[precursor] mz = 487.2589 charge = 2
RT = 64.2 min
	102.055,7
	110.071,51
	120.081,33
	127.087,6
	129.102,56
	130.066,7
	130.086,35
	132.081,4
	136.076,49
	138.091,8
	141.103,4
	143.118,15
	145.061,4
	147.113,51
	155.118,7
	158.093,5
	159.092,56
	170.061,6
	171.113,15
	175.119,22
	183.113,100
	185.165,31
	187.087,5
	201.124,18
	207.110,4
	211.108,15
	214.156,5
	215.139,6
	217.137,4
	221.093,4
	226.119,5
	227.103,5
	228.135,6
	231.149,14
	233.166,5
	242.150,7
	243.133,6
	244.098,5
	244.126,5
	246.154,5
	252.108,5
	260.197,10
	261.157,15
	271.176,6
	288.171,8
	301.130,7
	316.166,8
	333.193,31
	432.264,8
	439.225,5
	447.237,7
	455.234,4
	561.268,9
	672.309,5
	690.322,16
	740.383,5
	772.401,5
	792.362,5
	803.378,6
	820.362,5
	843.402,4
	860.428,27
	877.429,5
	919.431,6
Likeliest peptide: LGIENWNK
ID confidence: 99%
Other candidates: none
Elemental formula: C44H68N12O13
Mass error: +0.4 ppm
Cleavages seen: 6 of 7
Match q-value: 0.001
Order not fixed by the main ion series: E4-N5
Peak assignments: {"129.102": "y1-H2O+", "159.092": "W immonium", "147.113": "y1+", "130.086": "y1-NH3+", "860.428": "y7+", "690.322": "y5+", "171.113": "b2+", "143.118": "a2+", "261.157": "y2+", "447.237": "y3+", "102.055": "E immonium", "672.309": "y5-H2O+", "843.402": "y7-NH3+"}

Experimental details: The sample is from Bombyx mori. Conditions of this sample: material: whole animal; time: egg, freshly laid (white); stage: egg. Protease used: trypsin. MS instrument: Orbitrap Exploris 480 | fragmentation: HCD.